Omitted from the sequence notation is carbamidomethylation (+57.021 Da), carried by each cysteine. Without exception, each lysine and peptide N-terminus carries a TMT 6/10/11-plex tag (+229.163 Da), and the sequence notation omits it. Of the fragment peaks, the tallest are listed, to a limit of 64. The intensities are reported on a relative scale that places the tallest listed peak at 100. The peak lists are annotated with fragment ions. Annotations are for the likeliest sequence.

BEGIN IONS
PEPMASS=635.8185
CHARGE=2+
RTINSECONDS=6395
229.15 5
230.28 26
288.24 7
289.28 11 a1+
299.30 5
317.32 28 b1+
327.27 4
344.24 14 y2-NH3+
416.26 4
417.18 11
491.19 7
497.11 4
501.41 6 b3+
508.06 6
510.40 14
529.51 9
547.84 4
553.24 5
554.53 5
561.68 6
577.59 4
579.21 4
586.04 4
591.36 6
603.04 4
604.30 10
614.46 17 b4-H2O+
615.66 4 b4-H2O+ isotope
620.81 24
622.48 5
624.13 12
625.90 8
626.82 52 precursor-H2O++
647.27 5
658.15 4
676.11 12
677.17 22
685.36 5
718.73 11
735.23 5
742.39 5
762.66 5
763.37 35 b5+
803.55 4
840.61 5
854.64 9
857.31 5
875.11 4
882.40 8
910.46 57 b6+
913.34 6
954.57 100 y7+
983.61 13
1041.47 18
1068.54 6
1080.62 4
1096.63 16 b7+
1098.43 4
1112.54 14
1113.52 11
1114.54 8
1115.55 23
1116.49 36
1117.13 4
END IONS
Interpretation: SPSMMFWR
Confidence: 99%
Matched intensity: 43%
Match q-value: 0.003
Species: Paratrimastix pyriformis
Neutral mass: 1269.622 Da

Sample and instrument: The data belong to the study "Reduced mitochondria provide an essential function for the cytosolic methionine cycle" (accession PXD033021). The sample under study is from Paratrimastix pyriformis. Recorded for this sample: material: cells; tmt channels: differential centrifugation subcellular fractions (LOPIT). Proteins were cut into peptides with trypsin. Tandem mass spectra were obtained on Orbitrap Fusion by means of CID fragmentation. The fragment scans are low resolution (about ±0.5 m/z).